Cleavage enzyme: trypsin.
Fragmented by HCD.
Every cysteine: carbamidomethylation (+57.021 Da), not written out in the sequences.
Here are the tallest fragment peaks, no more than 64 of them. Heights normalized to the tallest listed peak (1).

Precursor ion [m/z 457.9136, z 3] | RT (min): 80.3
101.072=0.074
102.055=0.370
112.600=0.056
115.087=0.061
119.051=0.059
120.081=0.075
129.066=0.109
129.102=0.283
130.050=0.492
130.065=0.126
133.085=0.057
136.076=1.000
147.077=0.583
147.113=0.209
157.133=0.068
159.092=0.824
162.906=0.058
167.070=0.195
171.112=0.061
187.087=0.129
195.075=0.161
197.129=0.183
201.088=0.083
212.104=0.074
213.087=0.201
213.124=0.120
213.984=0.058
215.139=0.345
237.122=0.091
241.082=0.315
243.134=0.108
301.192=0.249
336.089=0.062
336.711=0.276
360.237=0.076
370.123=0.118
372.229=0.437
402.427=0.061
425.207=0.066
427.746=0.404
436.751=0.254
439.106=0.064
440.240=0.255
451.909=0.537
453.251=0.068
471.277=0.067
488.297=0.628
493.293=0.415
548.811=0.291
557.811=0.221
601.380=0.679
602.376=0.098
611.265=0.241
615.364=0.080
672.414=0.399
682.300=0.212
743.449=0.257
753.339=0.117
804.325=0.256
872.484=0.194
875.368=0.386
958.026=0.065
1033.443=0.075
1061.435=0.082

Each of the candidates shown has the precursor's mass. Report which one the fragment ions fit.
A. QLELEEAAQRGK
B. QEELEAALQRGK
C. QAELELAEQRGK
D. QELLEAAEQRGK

Answer: B
Count the b and y ions that match: 3 for A, 12 for B, 3 for C and 4 for D.

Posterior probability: 0.99
Ion assignments:
601.380,y5
488.297,y4
451.909,precursor-18(3+)
372.229,y7(2+)
493.293,y9(2+)
427.746,y8-18(2+)
672.414,y6
102.055,Imm-E
215.139,int(EL-28)
241.082,b2-17
548.811,y10-18(2+)
129.102,y1-18
336.711,y6(2+)
743.449,y7
436.751,y8(2+)
301.192,y5(2+)
611.265,b5-18
557.811,y10(2+)
682.300,b6-18
147.113,y1
370.123,b3-17
753.339,b7-18
243.134,int(EL)
201.088,int(EA)
360.237,y3
101.072,a1